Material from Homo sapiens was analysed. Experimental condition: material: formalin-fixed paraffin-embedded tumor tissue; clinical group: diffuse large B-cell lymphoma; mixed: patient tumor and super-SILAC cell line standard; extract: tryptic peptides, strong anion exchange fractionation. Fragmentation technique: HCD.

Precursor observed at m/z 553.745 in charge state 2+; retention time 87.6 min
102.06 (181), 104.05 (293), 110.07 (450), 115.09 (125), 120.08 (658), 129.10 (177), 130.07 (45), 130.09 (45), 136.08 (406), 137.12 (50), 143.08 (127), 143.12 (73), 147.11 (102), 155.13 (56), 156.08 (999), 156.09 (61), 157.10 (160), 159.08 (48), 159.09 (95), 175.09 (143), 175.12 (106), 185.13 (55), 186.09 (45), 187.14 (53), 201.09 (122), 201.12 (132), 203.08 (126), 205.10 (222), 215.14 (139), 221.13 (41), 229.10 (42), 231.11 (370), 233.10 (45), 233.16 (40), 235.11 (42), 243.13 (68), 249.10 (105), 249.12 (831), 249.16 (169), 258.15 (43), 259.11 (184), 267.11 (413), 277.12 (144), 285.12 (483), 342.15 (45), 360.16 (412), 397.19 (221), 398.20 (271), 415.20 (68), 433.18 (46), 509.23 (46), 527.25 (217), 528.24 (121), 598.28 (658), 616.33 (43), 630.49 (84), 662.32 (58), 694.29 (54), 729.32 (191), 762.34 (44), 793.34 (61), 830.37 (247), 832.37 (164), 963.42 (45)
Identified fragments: y1 (156.08), a2 (249.12), imm F (120.08), y5 (598.28), y2 (285.12), imm H (110.07), y2-H2O (267.11), b3-H2O (360.16), imm M (104.05), y3 (398.20), y7 (830.37), int. TM-CO (205.10), y4 (527.25), y6 (729.32), b2-H2O (259.11), a1 (102.06), b2 (277.12), int. MA-CO (175.09), int. EI-CO (215.14), int. MA (203.08), int. AE (201.09), int. EI (243.13), y4-H2O (509.23), int. TMAE (433.18), int. TM (233.10)
Match: EFTMAEIEH [99%]
Modifications: none; Formula: C48H71N11O17S; Calculated mass: 1105.4750 Da; Matched intensity: 67%; Bond coverage: 7 of 8; Protein's organism: Homo sapiens; Precursor neutral mass: 1105.475 Da; Residues whose order the peaks leave open: E1-F2